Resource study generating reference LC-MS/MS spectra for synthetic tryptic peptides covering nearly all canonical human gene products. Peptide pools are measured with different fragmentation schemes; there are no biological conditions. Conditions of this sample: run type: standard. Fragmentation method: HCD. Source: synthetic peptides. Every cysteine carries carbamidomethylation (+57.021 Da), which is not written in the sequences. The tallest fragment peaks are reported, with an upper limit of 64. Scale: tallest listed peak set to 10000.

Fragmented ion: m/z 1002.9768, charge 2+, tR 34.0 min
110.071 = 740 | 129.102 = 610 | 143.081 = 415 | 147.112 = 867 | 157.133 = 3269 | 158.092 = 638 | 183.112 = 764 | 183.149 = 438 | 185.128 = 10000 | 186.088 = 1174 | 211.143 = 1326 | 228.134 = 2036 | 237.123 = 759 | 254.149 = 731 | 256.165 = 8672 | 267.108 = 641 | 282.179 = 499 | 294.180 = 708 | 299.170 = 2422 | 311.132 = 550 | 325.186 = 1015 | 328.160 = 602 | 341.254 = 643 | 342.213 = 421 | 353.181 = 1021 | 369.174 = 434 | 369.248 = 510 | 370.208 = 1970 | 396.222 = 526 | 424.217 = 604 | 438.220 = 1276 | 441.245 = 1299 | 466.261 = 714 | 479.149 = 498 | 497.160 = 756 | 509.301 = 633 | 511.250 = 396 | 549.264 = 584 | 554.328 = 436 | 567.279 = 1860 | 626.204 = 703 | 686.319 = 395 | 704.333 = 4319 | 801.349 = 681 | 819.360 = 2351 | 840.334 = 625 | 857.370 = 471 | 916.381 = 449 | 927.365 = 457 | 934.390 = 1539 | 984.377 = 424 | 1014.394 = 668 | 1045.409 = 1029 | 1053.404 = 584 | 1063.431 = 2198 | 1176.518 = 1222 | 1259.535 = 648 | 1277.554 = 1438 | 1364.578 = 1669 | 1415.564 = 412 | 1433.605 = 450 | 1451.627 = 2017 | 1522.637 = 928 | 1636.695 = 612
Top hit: IAALNASSTIEDDHEGSFK
Estimated probability: 0.99
Modifications: none
Chemical formula: C85H133N23O33
Mass error: -2.3 ppm
Neutral mass: 2003.939 Da
Order taken from the database: I1-A2, N5-A6, E15-S17
Explained peaks:
110.071 = 740 "H immonium" | 129.102 = 610 "y1-H2O" | 143.081 = 415 "internal AA" | 147.112 = 867 "y1" | 157.133 = 3269 "a2" | 158.092 = 638 "internal NA-CO" | 183.112 = 764 "?" | 183.149 = 438 "?" | 185.128 = 10000 "b2" | 186.088 = 1174 "internal NA" | 211.143 = 1326 "?" | 228.134 = 2036 "internal LN" | 237.123 = 759 "?" | 254.149 = 731 "?" | 256.165 = 8672 "b3" | 267.108 = 641 "internal HE" | 282.179 = 499 "?" | 294.180 = 708 "y2" | 299.170 = 2422 "internal ALN" | 311.132 = 550 "?" | 325.186 = 1015 "?" | 328.160 = 602 "?" | 341.254 = 643 "a4" | 342.213 = 421 "?" | 353.181 = 1021 "?" | 369.174 = 434 "?" | 369.248 = 510 "b4" | 370.208 = 1970 "internal AALN" | 396.222 = 526 "?" | 424.217 = 604 "?" | 438.220 = 1276 "?" | 441.245 = 1299 "?" | 466.261 = 714 "b5-NH3" | 479.149 = 498 "?" | 497.160 = 756 "internal EDDH" | 509.301 = 633 "?" | 511.250 = 396 "?" | 549.264 = 584 "y5-H2O" | 554.328 = 436 "b6" | 567.279 = 1860 "y5" | 626.204 = 703 "?" | 686.319 = 395 "y6-H2O" | 704.333 = 4319 "y6" | 801.349 = 681 "y7-H2O" | 819.360 = 2351 "y7" | 840.334 = 625 "?" | 857.370 = 471 "?" | 916.381 = 449 "y8-H2O" | 927.365 = 457 "?" | 934.390 = 1539 "y8" | 984.377 = 424 "?" | 1014.394 = 668 "?" | 1045.409 = 1029 "y9-H2O" | 1053.404 = 584 "?" | 1063.431 = 2198 "y9" | 1176.518 = 1222 "y10" | 1259.535 = 648 "y11-H2O" | 1277.554 = 1438 "y11" | 1364.578 = 1669 "y12" | 1415.564 = 412 "?" | 1433.605 = 450 "y13-H2O" | 1451.627 = 2017 "y13" | 1522.637 = 928 "?" | 1636.695 = 612 "y15"